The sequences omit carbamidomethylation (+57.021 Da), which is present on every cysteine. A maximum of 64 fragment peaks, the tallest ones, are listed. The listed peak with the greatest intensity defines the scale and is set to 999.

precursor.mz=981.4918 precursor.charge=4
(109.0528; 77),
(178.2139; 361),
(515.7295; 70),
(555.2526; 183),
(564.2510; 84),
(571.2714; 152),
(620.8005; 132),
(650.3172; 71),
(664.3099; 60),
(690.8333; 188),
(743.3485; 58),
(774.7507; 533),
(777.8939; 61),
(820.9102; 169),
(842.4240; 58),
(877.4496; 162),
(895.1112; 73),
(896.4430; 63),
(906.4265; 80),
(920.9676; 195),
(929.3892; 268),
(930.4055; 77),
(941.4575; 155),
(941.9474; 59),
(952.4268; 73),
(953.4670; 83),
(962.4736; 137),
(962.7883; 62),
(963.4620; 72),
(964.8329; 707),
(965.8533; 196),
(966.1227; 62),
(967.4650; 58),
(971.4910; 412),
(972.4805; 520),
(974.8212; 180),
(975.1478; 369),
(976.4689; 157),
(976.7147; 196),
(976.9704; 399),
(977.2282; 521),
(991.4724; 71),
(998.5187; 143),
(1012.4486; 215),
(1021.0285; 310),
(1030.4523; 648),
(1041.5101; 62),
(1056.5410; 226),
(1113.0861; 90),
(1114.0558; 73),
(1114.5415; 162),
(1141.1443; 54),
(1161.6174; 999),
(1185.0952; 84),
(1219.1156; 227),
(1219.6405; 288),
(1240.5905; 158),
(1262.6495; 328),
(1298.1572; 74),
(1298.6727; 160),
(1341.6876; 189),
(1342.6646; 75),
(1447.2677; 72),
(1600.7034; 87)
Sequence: APDEQGSMLTPLSASDPLAVTSLSSSSAHPFISNLHTR with an M+1 precursor
Posterior probability: 0.80
Other candidates: none in contention
Labelled peaks: 571.2714 is PLSASD internal, 774.7507 is y_22^3, 820.9102 is y_15^2, 877.4496 is y_16^2, 920.9676 is y_17^2, 929.3892 is b_9, 930.4055 is b_9 iso1, 962.4736 is y_18-H2O^2, 964.8329 is y_28^3, 971.4910 is y_18^2, 976.9704 is precursor-NH3^4, 977.2282 is precursor-NH3^4 iso1, 998.5187 is y_29^3, 1012.4486 is b_10-H2O, 1021.0285 is y_19^2, 1030.4523 is b_10, 1056.5410 is y_20^2, 1113.0861 is y_21^2, 1161.6174 is y_22^2, 1219.1156 is y_23^2, 1240.5905 is b_12, 1262.6495 is y_24^2, 1298.1572 is y_25^2, 1298.6727 is y_25^2 iso1, 1341.6876 is y_26^2, 1600.7034 is b_16

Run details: Conditions of this sample: run type: standard; material: synthetic tryptic peptide pool. Instrument: Orbitrap Fusion ETD; fragmentation: HCD. The peptides are synthetic standards.